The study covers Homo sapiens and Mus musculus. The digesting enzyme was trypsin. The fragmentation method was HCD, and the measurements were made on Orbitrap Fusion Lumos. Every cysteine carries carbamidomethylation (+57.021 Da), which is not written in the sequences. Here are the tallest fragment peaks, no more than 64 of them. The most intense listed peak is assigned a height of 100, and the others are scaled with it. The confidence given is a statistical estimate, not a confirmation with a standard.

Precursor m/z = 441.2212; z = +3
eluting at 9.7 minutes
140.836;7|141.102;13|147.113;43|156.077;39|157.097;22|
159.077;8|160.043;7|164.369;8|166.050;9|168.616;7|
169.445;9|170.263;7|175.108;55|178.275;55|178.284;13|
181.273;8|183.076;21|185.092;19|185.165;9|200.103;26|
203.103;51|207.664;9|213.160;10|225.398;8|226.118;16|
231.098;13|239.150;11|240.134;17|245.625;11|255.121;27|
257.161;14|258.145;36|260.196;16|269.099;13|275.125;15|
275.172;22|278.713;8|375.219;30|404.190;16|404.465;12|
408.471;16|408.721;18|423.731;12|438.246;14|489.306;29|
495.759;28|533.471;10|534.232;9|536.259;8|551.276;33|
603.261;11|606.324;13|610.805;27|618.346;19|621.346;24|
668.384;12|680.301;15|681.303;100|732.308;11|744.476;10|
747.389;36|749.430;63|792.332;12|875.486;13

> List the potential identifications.
TTEDKEETIQK 99%

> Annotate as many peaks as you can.
147.113	y1
175.108	a2
185.092	b2-18
203.103	b2
257.161	y2-18
258.145	y2-17
275.172	y2
438.246	y7(2+)
489.306	y4
495.759	y8(2+)
551.276	y9-18(2+)
610.805	y10(2+)
618.346	y5
747.389	y6
875.486	y7

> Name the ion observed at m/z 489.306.
It is y4 at m/z 489.306: the last 4 residues (TIQK), charge 1+.

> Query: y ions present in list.
y1, y2, y4, y5, y6, y7, y8 and y10.

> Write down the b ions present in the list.
b2.